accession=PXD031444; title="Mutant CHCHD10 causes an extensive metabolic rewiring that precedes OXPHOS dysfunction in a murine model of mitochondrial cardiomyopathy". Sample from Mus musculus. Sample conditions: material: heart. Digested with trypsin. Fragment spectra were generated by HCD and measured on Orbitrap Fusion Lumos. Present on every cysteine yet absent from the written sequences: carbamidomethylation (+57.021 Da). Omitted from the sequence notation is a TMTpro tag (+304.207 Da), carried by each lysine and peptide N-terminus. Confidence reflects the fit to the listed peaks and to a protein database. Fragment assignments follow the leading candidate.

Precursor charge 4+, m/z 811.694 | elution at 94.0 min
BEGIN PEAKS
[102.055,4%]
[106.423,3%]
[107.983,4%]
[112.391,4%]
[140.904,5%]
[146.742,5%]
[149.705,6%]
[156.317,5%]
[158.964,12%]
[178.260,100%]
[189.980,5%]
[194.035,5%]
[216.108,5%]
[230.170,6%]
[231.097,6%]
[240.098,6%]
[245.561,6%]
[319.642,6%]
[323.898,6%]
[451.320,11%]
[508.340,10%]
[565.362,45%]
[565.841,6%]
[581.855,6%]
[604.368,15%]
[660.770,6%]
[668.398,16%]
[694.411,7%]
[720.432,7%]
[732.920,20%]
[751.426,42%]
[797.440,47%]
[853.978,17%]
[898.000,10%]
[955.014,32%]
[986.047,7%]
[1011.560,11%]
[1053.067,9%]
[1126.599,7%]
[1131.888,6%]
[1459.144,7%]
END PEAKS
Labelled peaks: 451.320: y1; 508.340: y2; 565.362: y3; 694.411: y4; 751.426: y5; 604.368: b5++; 668.398: b6++; 732.920: b7++; 797.440: b8++; 853.978: b9++; 955.014: b11++; 1011.560: b12++; 1126.599: b14++; 1053.067: b13-H2O++; 231.097: int(TE); 102.055: imm. E
Putative peptide: ENKNLQEEISDLTEQLGEGGK - 99%
Mods: only the fixed ones
Bond coverage: 13 of 20
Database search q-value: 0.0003
Order taken from the database: E1-L5, S10-D11, T13-E14, Q15-L16